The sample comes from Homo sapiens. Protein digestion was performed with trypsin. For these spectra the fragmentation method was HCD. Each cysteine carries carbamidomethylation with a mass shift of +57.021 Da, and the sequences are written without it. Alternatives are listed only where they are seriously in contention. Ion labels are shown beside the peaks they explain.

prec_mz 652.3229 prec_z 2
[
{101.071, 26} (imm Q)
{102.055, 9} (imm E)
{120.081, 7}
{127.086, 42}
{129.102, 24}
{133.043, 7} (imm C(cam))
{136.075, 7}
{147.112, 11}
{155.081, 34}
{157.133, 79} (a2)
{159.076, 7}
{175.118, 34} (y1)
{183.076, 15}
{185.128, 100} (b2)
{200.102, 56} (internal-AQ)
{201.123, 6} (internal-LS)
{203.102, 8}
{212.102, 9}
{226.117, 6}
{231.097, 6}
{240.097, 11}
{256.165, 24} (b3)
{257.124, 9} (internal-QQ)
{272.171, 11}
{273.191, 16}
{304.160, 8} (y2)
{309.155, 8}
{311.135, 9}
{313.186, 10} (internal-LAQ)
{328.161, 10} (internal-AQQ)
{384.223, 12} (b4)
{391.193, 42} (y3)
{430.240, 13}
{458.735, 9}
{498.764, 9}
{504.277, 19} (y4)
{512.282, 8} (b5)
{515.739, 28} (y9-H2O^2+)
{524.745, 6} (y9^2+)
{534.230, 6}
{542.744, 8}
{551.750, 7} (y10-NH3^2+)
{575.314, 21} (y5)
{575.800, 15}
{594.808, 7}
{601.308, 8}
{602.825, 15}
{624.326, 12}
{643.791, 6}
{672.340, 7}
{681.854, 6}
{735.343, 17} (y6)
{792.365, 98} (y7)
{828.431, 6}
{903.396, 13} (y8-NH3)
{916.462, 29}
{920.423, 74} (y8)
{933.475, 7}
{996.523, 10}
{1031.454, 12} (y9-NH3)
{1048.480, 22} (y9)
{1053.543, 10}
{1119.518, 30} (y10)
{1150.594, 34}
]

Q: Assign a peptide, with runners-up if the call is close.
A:
1. ALAQQGCALSER, 0.99

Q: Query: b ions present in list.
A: b2, b3, b4 and b5.

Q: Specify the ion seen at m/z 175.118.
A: Peak m/z 175.118 -> y1: the last residue (R), charge 1+.

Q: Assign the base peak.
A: m/z 185.128 represents b2, namely the first 2 residues (AL), charge 1+.